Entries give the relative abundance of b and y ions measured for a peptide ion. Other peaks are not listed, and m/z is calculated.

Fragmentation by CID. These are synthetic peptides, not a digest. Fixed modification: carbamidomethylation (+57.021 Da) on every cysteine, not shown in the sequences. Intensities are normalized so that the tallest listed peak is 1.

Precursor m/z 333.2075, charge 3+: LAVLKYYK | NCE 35
185.128:0.140 = b2 | 237.123:0.010 = y3++ | 284.197:0.020 = b3 | 310.176:0.020 = y2 |
357.713:0.040 = y5++ | 407.247:1.000 = y6++ | 442.766:0.520 = y7++ | 473.239:0.020 = y3 |
601.334:0.020 = y4

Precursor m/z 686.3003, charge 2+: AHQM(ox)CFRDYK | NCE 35
209.103:0.120 = b2 | 310.176:0.480 = y2 | 337.162:0.120 = b3 | 425.203:0.080 = y3 |
484.197:0.040 = b4 | 518.223:0.040 = y7++ | 531.716:0.200 = b8++ | 581.304:0.200 = y4 |
582.252:0.080 = y8++ | 613.247:0.560 = b9++ | 644.228:0.280 = b5 | 650.782:0.320 = y9++ |
888.403:0.120 = y6 | 1035.439:0.160 = y7 | 1062.424:1.000 = b8 | 1163.497:0.200 = y8 |
1225.488:0.160 = b9

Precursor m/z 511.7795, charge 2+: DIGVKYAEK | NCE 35
229.118:0.090 = b2 | 276.155:0.020 = y2 | 286.140:0.110 = b3 | 319.679:0.020 = y5++ |
347.193:0.030 = y3 | 369.213:0.020 = y6++ | 385.208:0.050 = b4 | 397.724:0.560 = y7++ |
454.266:1.000 = y8++ | 638.351:0.210 = y5 | 676.366:0.010 = b6 | 737.419:0.050 = y6 |
747.404:0.020 = b7 | 794.441:0.480 = y7 | 876.446:0.090 = b8

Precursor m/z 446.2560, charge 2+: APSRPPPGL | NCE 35
169.097:0.090 = b2 | 256.129:0.020 = b3 | 286.176:0.080 = y3 | 303.672:0.090 = b6++ |
352.198:0.240 = b7++ | 362.211:0.020 = y7++ | 380.709:0.180 = b8++ | 383.229:0.070 = y4 |
410.737:1.000 = y8++ | 412.230:0.800 = b4 | 480.282:0.800 = y5 | 509.283:0.030 = b5 |
606.336:0.050 = b6 | 636.383:0.040 = y6 | 723.415:0.340 = y7 | 760.410:0.070 = b8 |
820.468:0.030 = y8

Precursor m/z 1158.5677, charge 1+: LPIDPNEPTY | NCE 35
380.182:0.120 = y3 | 439.255:0.120 = b4 | 509.224:0.040 = y4 | 536.308:0.020 = b5 |
623.267:0.010 = y5 | 650.351:0.080 = b6 | 720.320:0.780 = y6 | 779.393:1.000 = b7 |
835.347:0.290 = y7 | 876.446:0.030 = b8 | 948.431:0.020 = y8 | 977.494:0.140 = b9 |
1045.484:0.120 = y9

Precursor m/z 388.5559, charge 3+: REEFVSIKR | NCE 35
175.119:0.100 = y1 | 208.653:0.040 = y3++ | 252.169:0.310 = y4++ | 286.151:0.040 = b2 |
301.703:0.090 = y5++ | 303.214:0.220 = y2 | 331.169:0.020 = b5++ | 374.685:0.040 = b6++ |
375.237:0.180 = y6++ | 415.194:0.310 = b3 | 416.298:0.280 = y3 | 439.758:0.010 = y7++ |
495.274:0.010 = b8++ | 503.330:1.000 = y4 | 504.280:0.360 = y8++ | 562.262:0.800 = b4 |
602.398:0.070 = y5 | 661.330:0.170 = b5 | 748.362:0.050 = b6 | 749.467:0.030 = y6 |
861.446:0.010 = b7

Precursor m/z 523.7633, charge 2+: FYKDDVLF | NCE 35
166.086:0.290 = y1 | 279.170:0.180 = y2 | 311.139:0.070 = b2 | 384.682:0.020 = b6++ |
439.234:0.020 = b3 | 441.224:0.310 = b7++ | 493.266:0.010 = y4 | 669.288:0.020 = b5 |
736.388:0.240 = y6 | 768.356:0.430 = b6 | 881.440:1.000 = b7 | 899.451:0.020 = y7

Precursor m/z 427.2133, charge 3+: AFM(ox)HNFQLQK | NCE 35
147.113:0.020 = y1 | 219.113:0.080 = b2 | 258.661:0.020 = y4++ | 275.171:0.020 = y2 |
309.129:0.020 = b5++ | 332.195:0.030 = y5++ | 382.663:0.060 = b6++ | 388.255:0.140 = y3 |
389.216:0.040 = y6++ | 446.692:0.060 = b7++ | 457.746:0.050 = y7++ | 503.207:0.050 = b4 |
516.314:0.100 = y4 | 531.263:1.000 = y8++ | 567.263:0.050 = b9++ | 604.798:0.160 = y9++ |
617.250:0.030 = b5 | 663.382:0.020 = y5 | 777.425:0.010 = y6 | 892.377:0.010 = b7

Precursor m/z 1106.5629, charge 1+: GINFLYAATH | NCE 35
328.162:0.074 = y3 | 399.199:0.323 = y4 | 432.224:0.088 = b4 | 545.308:0.162 = b5 |
562.262:0.471 = y5 | 675.346:0.309 = y6 | 708.372:0.250 = b6 | 779.409:0.559 = b7 |
822.414:0.427 = y7 | 850.446:0.794 = b8 | 936.457:0.338 = y8 | 951.493:1.000 = b9 |
1049.542:0.044 = y9

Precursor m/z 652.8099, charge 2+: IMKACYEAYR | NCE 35
245.132:0.020 = b2 | 338.182:0.020 = y2 | 373.227:0.030 = b3 | 409.219:0.070 = y3 |
444.264:0.110 = b4 | 448.704:0.070 = b7++ | 530.748:1.000 = y8++ | 538.262:0.050 = y4 |
565.754:0.010 = b9++ | 596.268:0.290 = y9++ | 604.295:0.060 = b5 | 701.325:0.080 = y5 |
767.358:0.030 = b6 | 861.356:0.330 = y6 | 896.400:0.040 = b7 | 932.393:0.560 = y7 |
967.438:0.020 = b8 | 1060.488:0.240 = y8 | 1130.501:0.040 = b9

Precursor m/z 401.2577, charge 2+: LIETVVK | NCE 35
147.113:0.010 = y1 | 227.175:0.260 = b2 | 246.181:0.010 = y2 | 356.218:0.020 = b3 |
446.297:0.040 = y4 | 575.340:1.000 = y5 | 655.403:0.010 = b6 | 688.424:0.070 = y6